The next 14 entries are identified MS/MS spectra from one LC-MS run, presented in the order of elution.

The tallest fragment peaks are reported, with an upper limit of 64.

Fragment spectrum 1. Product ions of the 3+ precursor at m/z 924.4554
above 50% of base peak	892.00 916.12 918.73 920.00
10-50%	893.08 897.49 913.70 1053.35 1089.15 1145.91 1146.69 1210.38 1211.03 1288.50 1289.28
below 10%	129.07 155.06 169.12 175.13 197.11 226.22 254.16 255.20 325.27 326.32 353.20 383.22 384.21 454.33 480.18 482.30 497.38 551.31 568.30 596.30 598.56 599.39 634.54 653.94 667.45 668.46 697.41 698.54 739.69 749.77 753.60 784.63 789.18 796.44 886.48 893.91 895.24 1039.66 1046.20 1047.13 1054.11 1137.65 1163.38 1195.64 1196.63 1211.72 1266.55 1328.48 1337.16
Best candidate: VPGVENAEGPAQRAEAPEGQGQGPQAAR [probable]
Matched intensity: 30%; Backbone bonds with an ion: 11 of 27
Peak annotations: a2 (169.12), y1 (175.13), b2 (197.11), b3 (254.16), b4 (353.20), b5 (482.30), b6 (596.30), y12^2 (598.56), b7 (667.45), b15^2 (753.60), y8 (784.63), b16^2 (789.18), b8 (796.44), parent-18^3 (918.73), y21^2 (1053.35), y23^2 (1145.91), y12 (1195.64), y24^2 (1210.38), y13 (1266.55), y26^2 or b13-17 (1288.50)

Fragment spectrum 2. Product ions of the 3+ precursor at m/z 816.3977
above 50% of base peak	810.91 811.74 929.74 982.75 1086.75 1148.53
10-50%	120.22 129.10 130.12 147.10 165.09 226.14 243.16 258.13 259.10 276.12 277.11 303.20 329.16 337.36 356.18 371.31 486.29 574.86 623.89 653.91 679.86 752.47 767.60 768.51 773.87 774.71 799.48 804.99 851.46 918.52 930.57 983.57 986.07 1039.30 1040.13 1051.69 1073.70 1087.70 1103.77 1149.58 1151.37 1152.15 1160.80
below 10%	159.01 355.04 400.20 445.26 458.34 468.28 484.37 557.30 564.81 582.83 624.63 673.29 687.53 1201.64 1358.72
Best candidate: KNKLEGDSDVDSELEDRVDGVK [probable]
Matched intensity: 33%; Backbone bonds with an ion: 9 of 21
Peak annotations: y1-18 (129.10), y1 (147.10), b2-17 (226.14), b2 (243.16), y3 (303.20), y6^2 (337.36), b3 (371.31), y4-18 (400.20), b4 (484.37), y11^2 (623.89), y6 (673.29), y21^3 (773.87), y18^2 (982.75), y19^2 (1039.30), b10 (1086.75), b10 M+1 (1087.70), b21^2 (1151.37), b11 (1201.64)

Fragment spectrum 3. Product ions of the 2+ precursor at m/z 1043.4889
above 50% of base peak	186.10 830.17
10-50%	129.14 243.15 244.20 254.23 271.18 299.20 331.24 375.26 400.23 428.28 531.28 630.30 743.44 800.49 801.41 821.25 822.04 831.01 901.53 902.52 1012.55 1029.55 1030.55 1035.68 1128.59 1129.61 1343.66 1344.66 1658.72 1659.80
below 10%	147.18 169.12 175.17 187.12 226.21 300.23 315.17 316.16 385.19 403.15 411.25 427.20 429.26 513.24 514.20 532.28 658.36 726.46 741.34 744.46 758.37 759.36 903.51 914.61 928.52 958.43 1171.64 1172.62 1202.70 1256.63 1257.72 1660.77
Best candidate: ANIEPCDSQVQTGPDSLSPK [secure]
Matched intensity: 73%; Backbone bonds with an ion: 13 of 19
Peak annotations: y1-18 (129.14), y1 (147.18), b2-17 (169.12), b2 (186.10), y2-18 (226.21), y2 (244.20), a3 (271.18), b3 (299.20), y3 (331.24), a4 (400.23), b4-17 (411.25), y4-17 (427.20), b4 (428.28), b4 M+1 (429.26), y5-18 (513.24), y5 (531.28), y5 M+1 (532.28), y7 (743.44), y7 M+1 (744.46), y8 (800.49), y8 M+1 (801.41), y16^2 or b8 (830.17), y9 (901.53), y9 M+1 (902.52), b9 (958.43), y10-17 (1012.55), y10 (1029.55), y10 M+1 (1030.55), y11 (1128.59), y11 M+1 (1129.61), y12 (1256.63), b13 or y13 (1343.66), y16 (1658.72), y16 M+1 (1659.80)

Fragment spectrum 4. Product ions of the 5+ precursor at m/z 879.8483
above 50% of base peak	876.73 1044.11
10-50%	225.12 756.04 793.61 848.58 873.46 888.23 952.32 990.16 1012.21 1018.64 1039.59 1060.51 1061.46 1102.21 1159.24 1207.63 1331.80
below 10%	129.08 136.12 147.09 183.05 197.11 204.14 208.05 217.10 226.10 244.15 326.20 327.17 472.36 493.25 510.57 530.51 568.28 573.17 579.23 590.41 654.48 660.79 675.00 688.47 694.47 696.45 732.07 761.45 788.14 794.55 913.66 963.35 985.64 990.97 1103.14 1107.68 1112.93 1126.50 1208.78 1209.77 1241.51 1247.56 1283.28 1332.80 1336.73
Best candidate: SHTITRPPENKDDDKPFTISVNPNDKLKFPIMENGSQGK [probable]
Matched intensity: 34%; Backbone bonds with an ion: 15 of 38
Peak annotations: y1-18 (129.08), y1 (147.09), a2 (197.11), y2 (204.14), b2 (225.12), b3 (326.20), b9^2 (510.57), y6 (590.41), b6 (696.45), b19^3 (732.07), b7 (793.61), b8-17 (873.46), y24^3 (888.23), y17^2 (952.32), y9 (963.35), b17^2 (990.16), y10 (1060.51), y10 M+1 (1061.46), y20^2 (1102.21), y30^3 (1126.50), y11 (1207.63)

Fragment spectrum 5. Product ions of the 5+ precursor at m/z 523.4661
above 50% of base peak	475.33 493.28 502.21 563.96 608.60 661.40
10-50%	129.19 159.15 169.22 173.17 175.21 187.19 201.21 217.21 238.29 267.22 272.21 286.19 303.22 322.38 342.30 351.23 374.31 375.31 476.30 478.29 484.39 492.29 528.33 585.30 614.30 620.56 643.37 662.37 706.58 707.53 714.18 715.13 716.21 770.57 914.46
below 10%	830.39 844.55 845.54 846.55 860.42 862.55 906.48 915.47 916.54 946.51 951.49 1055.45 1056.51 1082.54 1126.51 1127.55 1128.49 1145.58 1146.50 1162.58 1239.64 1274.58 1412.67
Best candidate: HEGFERDLAALGDKVNSLGETAQR [secure]
Matched intensity: 53%; Backbone bonds with an ion: 15 of 23
Peak annotations: y1 (175.21), y4^2 (238.29), b2 (267.22), y2-17 (286.19), y2 (303.22), y3 (374.31), y3 M+1 (375.31), y4 (475.33), y4 M+1 (476.30), b9^2 (528.33), b10^2 (563.96), b16^3 (585.30), b17^3 (614.30), b11^2 (620.56), y6-18 (643.37), y6 (661.40), y6 M+1 (662.37), b13^2 (706.58), y20^3 (715.13), b14^2 (770.57), y8-17 (844.55), b9 (1055.45), b10 (1126.51), b10 M+1 (1127.55), y21^2 (1145.58), b11 (1239.64)

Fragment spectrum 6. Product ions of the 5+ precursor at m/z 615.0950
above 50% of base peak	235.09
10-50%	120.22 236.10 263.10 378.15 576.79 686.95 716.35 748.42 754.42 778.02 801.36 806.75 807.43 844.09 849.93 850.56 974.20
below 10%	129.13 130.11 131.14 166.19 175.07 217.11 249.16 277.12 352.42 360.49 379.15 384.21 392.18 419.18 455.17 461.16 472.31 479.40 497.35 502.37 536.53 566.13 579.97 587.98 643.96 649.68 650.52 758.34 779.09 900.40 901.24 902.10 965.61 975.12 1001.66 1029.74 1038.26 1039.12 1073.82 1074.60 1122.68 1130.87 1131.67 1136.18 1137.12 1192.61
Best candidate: DFDFESANAQFNKEEIDREFHNKLK [secure]
Matched intensity: 51%; Backbone bonds with an ion: 13 of 24
Peak annotations: imm. F (120.22), y1-18 (129.13), a2 (235.09), b2 (263.10), b3 (378.15), b3 M+1 (379.15), y4 (502.37), y8^2 (536.53), y10^2 (650.52), y17^3 (716.35), y18^3 (754.42), y19^3 (778.02), y20^3 (806.75), y21^3 (849.93), y14^2 (900.40), y15^2 (974.20), y16^2 (1038.26), y17^2 (1073.82), y18^2 (1130.87)

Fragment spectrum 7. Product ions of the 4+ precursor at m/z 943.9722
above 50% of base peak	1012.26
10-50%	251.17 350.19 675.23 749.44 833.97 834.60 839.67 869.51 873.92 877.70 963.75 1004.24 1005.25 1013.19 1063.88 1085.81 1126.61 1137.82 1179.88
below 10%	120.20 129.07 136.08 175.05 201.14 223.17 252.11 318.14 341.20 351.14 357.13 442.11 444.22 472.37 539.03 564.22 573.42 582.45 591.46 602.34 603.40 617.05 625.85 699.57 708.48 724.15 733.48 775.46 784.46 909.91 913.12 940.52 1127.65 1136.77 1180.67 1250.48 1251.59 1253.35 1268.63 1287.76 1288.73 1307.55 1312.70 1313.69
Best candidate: RVSTSAFGSSNSSFSTFPTASPGSLGEPFPANKPSLR [secure]
Matched intensity: 47%; Backbone bonds with an ion: 16 of 36
Peak annotations: imm. F (120.20), y1 (175.05), y3-18 (357.13), b4 (444.22), y4 (472.37), b12^2 (591.46), b6 (602.34), y20^3 (675.23), b14^2 (708.48), b7 (749.44), y16^2 (833.97), y17^2 (877.70), y18^2 (913.12), y19^2 (963.75), y20^2 (1012.26), y21^2 (1085.81), y10 (1126.61), y10 M+1 (1127.65), y23^2 (1179.88), b13-17 (1251.59), y24^2 (1253.35), b13 (1268.63), y12 (1312.70), y12 M+1 (1313.69)

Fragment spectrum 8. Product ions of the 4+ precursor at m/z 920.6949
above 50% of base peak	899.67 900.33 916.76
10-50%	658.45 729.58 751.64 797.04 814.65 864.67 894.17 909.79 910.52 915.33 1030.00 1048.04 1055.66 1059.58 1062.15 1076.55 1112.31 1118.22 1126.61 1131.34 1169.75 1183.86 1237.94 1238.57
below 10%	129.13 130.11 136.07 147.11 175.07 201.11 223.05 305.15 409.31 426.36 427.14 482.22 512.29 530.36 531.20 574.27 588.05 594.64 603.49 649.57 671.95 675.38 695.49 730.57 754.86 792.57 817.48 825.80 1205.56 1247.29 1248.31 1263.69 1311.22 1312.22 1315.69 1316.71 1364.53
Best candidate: [Gln->pyro-Glu]-QLSDIEERHNHDLSSYQDTIQQLENELRGTK [secure]
Matched intensity: 29%; Backbone bonds with an ion: 13 of 30
Peak annotations: y1-18 (129.13), imm. Y (136.07), y1 (147.11), y3 (305.15), a5 (512.29), y9^2 (530.36), y5 (574.27), b10^2 (603.49), y11^2 (658.45), b11^2 (671.95), b12^2 (729.58), b19^3 (751.64), y7 (817.48), y21^3 or b21-18^3 (825.80), y23^3 (909.79), y18^2 (1055.66), y9 (1059.58), y19^2 (1112.31), b19^2 (1126.61), y20^2 (1169.75), b10 (1205.56), y21^2 or b21-18^2 (1237.94), b21^2 (1247.29), b22^2 (1311.22), y11 (1315.69), y11 M+1 (1316.71)

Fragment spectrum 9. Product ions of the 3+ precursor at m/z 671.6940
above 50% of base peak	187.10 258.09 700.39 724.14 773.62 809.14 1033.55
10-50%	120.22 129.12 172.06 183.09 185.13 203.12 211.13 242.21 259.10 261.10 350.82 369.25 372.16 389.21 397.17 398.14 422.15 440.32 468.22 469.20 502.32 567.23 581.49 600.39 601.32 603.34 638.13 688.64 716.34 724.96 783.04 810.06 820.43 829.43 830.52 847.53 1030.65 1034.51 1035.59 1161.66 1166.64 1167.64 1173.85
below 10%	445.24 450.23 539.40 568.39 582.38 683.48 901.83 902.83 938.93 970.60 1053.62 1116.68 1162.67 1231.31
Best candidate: [Gln->pyro-Glu]-QVGEAVATLKGEFPTLQNK [secure]
Matched intensity: 60%; Backbone bonds with an ion: 14 of 18
Peak annotations: imm. F (120.22), y1-18 (129.12), a2 (183.09), b2 (211.13), y2 (261.10), y6^2 (350.82), y3-17 (372.16), y3 (389.21), b4 (397.17), b4 M+1 (398.14), b5-18 (450.23), b5 (468.22), b5 M+1 (469.20), y4 (502.32), b6 (567.23), y10^2 (581.49), y5 (603.34), y11^2 (638.13), y12^2 (688.64), y6 (700.39), y13^2 (724.14), y14^2 (773.62), y15^2 (809.14), y7-18 (829.43), y7 (847.53), y9 (1033.55), y9 M+1 (1034.51), y10 (1161.66), y10 M+1 (1162.67), b12 (1166.64), b12 M+1 (1167.64)

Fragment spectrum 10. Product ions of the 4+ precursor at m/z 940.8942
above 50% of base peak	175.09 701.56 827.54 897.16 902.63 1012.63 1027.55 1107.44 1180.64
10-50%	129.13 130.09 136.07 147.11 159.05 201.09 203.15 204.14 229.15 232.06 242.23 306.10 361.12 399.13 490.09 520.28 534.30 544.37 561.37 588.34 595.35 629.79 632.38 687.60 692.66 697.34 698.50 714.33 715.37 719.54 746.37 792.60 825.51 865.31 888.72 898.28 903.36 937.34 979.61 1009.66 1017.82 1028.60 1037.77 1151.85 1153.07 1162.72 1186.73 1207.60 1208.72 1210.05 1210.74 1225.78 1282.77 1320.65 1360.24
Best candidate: MACGAEFSMLMDCKGNLYSFGCPEYGQLGHNSDGK [probable]
Matched intensity: 31%; Backbone bonds with an ion: 12 of 34
Peak annotations: y1-18 (129.13), imm. Y (136.07), y1 (147.11), a2 (175.09), b2 (203.15), y2 (204.14), b3 (306.10), y5 (520.28), y11^2 (588.34), y7-17 (697.34), y13^2 (701.56), y7 (714.33), y23^3 (825.51), y8 (827.54), y10 (1012.63), b22^2 (1180.64), y34^3 (1210.74)

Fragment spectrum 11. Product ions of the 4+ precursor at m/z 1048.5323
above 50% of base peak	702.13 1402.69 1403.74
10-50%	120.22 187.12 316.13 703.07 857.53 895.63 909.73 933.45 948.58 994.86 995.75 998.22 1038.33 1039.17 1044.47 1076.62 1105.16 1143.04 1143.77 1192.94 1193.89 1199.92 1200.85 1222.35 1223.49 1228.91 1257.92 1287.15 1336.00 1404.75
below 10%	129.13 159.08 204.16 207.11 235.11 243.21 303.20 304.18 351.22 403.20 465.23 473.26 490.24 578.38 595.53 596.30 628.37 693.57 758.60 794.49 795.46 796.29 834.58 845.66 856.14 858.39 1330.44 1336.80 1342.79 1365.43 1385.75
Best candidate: VSFSSSGLNSLEGEINKGPNVSGLQCAIPDLENQKLNFGK [secure]
Matched intensity: 56%; Backbone bonds with an ion: 19 of 39
Peak annotations: imm. F (120.22), y1-18 (129.13), a2 (159.08), b2 (187.12), y2 (204.16), b3-18 (316.13), y3 (351.22), b4-18 (403.20), y4 (465.23), b5-18 (490.24), y5 (578.38), y12^2 (702.13), y13^2 (758.60), y7 (834.58), y15^2 (845.66), y24^3 (857.53), y16^2 (909.73), y26^3 (933.45), y8 (948.58), y29^3 or y19^2 (1038.33), y31^3 (1105.16), y32^3 (1143.04), y22^2 (1192.94), y35^3 (1228.91), y36^3 (1257.92), y38^3 (1336.00), y25^2 (1342.79), y12-17 (1385.75), y12 (1402.69), y12 M+1 (1403.74)

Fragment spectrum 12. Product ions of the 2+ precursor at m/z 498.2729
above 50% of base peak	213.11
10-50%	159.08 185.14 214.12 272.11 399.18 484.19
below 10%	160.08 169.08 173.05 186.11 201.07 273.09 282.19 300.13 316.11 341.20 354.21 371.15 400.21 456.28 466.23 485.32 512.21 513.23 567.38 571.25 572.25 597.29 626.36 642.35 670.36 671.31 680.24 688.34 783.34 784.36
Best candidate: VLWIPACPP [secure]
Matched intensity: 68%; Backbone bonds with an ion: 3 of 8
Peak annotations: imm. W (159.08), a2 (185.14), y2 or b2 (213.11), y3 (316.11), a3 (371.15), b3 (399.18), b3 M+1 (400.21), y5 (484.19), y5 M+1 (485.32), b4 (512.21)

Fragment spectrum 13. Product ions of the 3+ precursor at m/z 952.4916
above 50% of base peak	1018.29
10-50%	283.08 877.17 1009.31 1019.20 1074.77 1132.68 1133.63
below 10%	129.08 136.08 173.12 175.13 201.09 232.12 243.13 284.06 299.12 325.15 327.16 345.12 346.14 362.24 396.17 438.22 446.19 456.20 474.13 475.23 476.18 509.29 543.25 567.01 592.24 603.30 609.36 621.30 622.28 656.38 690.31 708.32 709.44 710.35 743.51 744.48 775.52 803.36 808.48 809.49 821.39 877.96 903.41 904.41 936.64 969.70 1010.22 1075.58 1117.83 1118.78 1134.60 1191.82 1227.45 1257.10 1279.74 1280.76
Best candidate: SGSLEFSIPGQPNDFFPVQVSFISKK [secure]
Matched intensity: 60%; Backbone bonds with an ion: 13 of 25
Peak annotations: y1-18 (129.08), b3 (232.12), b4-18 (327.16), y3 (362.24), a5 (446.19), b5-18 (456.20), b5 (474.13), y10^2 (567.01), b6-18 (603.30), b6 (621.30), b7-18 (690.31), b7 (708.32), y6 (709.44), b8-18 (803.36), y7 (808.48), b8 (821.39), y15^2 (877.17), y8 (936.64), y17^2 (969.70), y18-18^2 (1009.31), y18^2 (1018.29), y19^2 (1074.77), y10 (1132.68), y10 M+1 (1133.63), y21^2 (1191.82), y11 (1279.74), y11 M+1 (1280.76)

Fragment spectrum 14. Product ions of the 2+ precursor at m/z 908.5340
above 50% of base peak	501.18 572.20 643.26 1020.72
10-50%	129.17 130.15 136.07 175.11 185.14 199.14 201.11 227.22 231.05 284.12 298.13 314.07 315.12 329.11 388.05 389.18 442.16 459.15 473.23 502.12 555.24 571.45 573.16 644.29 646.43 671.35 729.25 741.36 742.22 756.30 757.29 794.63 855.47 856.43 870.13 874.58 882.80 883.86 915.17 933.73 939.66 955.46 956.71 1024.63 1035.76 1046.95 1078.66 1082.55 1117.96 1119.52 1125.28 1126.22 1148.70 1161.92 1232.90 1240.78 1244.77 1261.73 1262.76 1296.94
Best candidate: LLAEQLQSLTLFLQAK [probable]
Matched intensity: 20%; Backbone bonds with an ion: 7 of 15
Peak annotations: y1-18 (129.17), a2 (199.14), y2-17 (201.11), b2 (227.22), b3 (298.13), y4 (459.15), b5 (555.24), y8 (933.73), y9 (1020.72), y10 (1148.70), y11-17 (1244.77), y11 (1261.73), y11 M+1 (1262.76)

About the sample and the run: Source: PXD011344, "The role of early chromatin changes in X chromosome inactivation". Sample from Mus musculus. The study examines the order of chromatin and transcription changes during X chromosome loss of activity, induced by doxycycline-driven Xist expression in female mouse embryonic stem cells. To find HDAC3 interaction partners, anti-FLAG immunoprecipitations from endogenously 3xFLAG-tagged HDAC3 cells were compared with untagged parental cells by label-free mass spectrometry, in five replicates each. Sample details: strain: TX1072 female embryonic stem cell line or derived clone; material: embryonic stem cell nuclear extract; extract: anti-FLAG immunoprecipitation, on-bead digest. Cleavage enzyme: trypsin. Acquisition details: instrument Orbitrap Fusion, fragmentation HCD. Fragment masses are of low resolution, good to about 0.5 m/z.